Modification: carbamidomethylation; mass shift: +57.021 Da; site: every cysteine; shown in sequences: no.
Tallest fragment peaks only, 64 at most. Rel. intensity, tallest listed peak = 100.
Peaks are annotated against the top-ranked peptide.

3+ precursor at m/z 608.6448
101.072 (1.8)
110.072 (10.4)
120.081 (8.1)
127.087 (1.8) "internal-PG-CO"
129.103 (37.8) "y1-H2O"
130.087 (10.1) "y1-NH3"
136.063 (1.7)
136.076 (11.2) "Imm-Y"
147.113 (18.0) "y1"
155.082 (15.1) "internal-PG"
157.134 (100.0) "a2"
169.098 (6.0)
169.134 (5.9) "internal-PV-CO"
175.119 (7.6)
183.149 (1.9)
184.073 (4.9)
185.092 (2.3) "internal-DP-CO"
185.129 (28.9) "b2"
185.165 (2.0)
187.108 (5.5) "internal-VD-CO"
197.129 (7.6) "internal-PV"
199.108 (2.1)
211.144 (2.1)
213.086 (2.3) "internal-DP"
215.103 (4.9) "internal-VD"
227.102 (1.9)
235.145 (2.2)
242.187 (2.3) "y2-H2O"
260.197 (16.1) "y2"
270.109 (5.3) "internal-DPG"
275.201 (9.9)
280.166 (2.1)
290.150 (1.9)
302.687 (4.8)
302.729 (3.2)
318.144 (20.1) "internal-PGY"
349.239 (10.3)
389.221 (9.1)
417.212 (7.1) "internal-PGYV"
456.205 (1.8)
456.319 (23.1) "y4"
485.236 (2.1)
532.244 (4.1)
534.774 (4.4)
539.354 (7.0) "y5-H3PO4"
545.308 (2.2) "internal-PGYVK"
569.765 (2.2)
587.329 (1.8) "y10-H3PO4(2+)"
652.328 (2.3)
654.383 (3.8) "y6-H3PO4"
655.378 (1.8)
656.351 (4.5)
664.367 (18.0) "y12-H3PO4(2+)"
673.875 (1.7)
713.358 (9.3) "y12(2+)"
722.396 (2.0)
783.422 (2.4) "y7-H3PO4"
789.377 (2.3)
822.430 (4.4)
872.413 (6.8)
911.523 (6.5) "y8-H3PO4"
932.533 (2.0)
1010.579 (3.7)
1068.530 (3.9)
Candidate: AIVDPGYVKEDT[+79.9663]PVLK - secure
Modified residues: phosphorylation on T12
Molecular formula: C80H131N18O28P
Precursor error: +0.4 ppm
From protein: DUF1711 domain-containing protein (NCU01410, Q1K6U4)
Order not fixed by the main ion series: A1-I2, V3-D4, P5-T12, P13-V14

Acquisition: In terms of species, the sample is from Neurospora crassa. Experimental condition: strain: FGSC 2489; genotype: wild type; medium: Vogel's salts, pre-grown on 2% sucrose; treatment: glucomannodextrins; dose: 2 mM; time: 2 minute; extract: IMAC phosphopeptide enrichment. Digestion enzyme: trypsin. Acquisition instrument: Q Exactive.